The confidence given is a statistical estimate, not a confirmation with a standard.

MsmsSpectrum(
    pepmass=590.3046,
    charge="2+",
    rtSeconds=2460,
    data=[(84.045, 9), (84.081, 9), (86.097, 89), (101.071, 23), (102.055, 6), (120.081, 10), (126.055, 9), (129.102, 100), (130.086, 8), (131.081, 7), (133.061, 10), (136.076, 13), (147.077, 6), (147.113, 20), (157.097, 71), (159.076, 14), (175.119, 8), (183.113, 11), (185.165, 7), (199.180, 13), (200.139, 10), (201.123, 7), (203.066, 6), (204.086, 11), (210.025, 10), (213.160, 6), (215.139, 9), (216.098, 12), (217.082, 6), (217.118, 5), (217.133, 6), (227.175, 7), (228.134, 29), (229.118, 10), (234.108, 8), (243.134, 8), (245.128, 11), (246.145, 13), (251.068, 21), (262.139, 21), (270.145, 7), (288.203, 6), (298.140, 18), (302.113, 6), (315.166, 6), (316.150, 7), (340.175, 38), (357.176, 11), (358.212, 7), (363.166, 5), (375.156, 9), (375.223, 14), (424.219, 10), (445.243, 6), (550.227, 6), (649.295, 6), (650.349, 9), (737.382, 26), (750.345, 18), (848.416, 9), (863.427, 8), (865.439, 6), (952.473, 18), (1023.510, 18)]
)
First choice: GVASQSFQIDK (prob. 99%)
Chemical formula: C51H82N14O18
Theoretical neutral mass: 1178.5932 Da
Error: +1.3 ppm
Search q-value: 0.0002
Protein match: Ferric-chelate reductase 1 (PLOB_00012171, A0ABN8QYZ2)
Protein positions: 210-220
Precursor neutral mass: 1178.595 Da
Order not fixed by the main ion series: G1-V2, F7-Q8
Fragment matches:
84.045	immonium Q-17
84.081	immonium K-17
86.097	immonium L/I
101.071	immonium Q
120.081	immonium F
129.102	a2
130.086	y1-17
131.081	internal AS-28
147.113	y1
157.097	b2
159.076	internal AS
200.139	a3
201.123	internal ID-28
216.098	internal SQ
228.134	b3
229.118	internal ID
262.139	y2
315.166	b4
357.176	internal QID
363.166	internal QSF
375.223	y3
424.219	y7-18^2+
650.349	y5
737.382	y6
848.416	y7-17
865.439	y7
952.473	y8
1023.510	y9

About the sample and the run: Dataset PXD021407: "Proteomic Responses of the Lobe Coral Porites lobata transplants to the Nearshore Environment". The sample material stems from Porites lobata. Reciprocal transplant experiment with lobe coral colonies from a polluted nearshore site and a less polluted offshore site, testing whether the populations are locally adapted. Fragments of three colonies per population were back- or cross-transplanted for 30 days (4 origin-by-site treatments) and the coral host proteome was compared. Conditions of this sample: material: coral fragment; extract: host S9 post-mitochondrial protein fraction, tryptic digest. Digest: trypsin. MS2 spectra: HCD, acquired on Q Exactive.